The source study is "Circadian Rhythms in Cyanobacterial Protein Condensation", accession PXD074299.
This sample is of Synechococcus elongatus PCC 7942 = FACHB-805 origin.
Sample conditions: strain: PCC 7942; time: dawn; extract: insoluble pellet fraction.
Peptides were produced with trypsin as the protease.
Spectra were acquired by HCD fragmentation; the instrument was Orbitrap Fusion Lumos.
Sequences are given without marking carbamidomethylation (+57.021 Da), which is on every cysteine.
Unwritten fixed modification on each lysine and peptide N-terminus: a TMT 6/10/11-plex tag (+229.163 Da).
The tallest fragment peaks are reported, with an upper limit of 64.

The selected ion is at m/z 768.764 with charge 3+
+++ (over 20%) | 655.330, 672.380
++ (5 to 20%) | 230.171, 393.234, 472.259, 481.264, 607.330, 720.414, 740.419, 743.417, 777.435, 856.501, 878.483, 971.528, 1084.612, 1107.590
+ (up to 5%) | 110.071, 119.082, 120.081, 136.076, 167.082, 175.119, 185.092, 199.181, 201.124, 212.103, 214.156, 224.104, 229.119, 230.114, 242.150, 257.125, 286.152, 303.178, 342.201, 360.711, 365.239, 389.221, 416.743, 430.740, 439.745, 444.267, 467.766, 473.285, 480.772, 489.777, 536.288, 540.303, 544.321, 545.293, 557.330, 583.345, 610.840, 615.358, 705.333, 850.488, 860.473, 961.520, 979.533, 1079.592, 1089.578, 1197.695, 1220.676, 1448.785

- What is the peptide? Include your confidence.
  VDYLGTTQLIDLAGAAGIQR
Match confidence: 0.99

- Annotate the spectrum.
  y1 175.12 | y2 303.18 | y4 473.29 | y5 544.32 | y6 615.36 | y7 672.38 | y8 743.42 | y9 856.50 | y10 971.53 | y11 1084.61 | y12 1197.70 | b2 444.27 | b3 607.33 | b4 720.41 | b5 777.44 | b6 878.48 | b7 979.53 | b8 1107.59 | b9 1220.68 | b11 1448.79 | y2-NH3 286.15 | b6-H2O 860.47 | b7-H2O 961.52 | b8-H2O 1089.58 | a6 850.49 | a8 1079.59 | internal-ID-CO 201.12 | internal-TQ-H2O 212.10 | internal-QL-CO 214.16 | internal-ID 229.12 | internal-TQ 230.11 | internal-QL 242.15 | internal-GAAG 257.13 | internal-LID 342.20 | imm. Y 136.08 | whole tag 230.17

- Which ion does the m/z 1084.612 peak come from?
  For m/z 1084.612, the assignment is y11: the last 11 residues (IDLAGAAGIQR), charge 1+.

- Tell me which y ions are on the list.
  y1, y2, y4, y5, y6, y7, y8, y9, y10, y11 and y12.